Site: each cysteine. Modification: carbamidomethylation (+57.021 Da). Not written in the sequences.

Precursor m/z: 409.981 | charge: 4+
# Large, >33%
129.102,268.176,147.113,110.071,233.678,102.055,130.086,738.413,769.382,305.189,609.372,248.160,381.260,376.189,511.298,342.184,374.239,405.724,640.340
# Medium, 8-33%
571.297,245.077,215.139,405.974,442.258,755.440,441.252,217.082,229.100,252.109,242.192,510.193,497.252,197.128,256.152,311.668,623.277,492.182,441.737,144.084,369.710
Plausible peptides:
1) KRILDEIEEHNIK, probability 0.99
PTMs: none | Formula: C71H121N21O23 | Neutral mass: 1635.895 Da | Residues the ladder does not order: K1-E6, N11-I12
Labelled peaks:
imm(E): 102.055
imm(H): 110.071
y1-H2O: 129.102
y1-NH3: 130.086
y1: 147.113
internal DE-CO: 217.082
internal DE: 245.077
internal HN: 252.109
y4 2+: 256.152
b2-NH3: 268.176
b5-NH3 2+: 305.189
y5-H2O 2+: 311.668
b6-NH3 2+: 369.710
y3: 374.239
b3-NH3: 381.260
prec-NH3 4+: 405.724
prec-NH3 4+ isotope: 405.974
y7 2+: 441.737
y8-H2O 2+: 497.252
internal EEHN: 510.193
y4: 511.298
b5-NH3: 609.372
y5: 640.340
b6-NH3: 738.413
b6: 755.440
y6: 769.382

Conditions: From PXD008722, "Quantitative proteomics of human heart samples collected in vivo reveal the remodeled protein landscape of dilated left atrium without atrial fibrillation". This sample is of Homo sapiens origin. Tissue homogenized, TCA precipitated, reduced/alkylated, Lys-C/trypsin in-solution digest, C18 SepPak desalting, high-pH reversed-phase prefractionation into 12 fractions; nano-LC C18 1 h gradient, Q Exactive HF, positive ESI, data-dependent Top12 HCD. The digest was prepared with trypsin. Fragmentation technique: HCD.